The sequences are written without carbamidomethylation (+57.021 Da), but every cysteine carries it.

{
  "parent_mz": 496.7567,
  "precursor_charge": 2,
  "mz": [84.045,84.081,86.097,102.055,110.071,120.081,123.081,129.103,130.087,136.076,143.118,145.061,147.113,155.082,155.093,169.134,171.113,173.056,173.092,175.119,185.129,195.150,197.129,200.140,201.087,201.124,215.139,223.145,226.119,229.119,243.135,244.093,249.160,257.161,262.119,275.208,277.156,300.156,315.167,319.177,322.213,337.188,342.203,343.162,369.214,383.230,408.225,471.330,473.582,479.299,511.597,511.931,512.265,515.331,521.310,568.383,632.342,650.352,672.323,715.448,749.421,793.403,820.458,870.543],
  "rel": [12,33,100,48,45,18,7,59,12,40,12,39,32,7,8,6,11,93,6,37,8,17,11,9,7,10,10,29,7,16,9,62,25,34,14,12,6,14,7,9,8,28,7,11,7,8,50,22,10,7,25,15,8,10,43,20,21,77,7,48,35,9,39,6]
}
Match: unassigned

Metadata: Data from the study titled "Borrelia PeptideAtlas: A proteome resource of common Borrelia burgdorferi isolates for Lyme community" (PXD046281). Sample: Borreliella burgdorferi. The sample: run type: fraction series; strain: B31-5A4; extract: total proteome, high pH reversed-phase fractionation; fraction: fraction 9.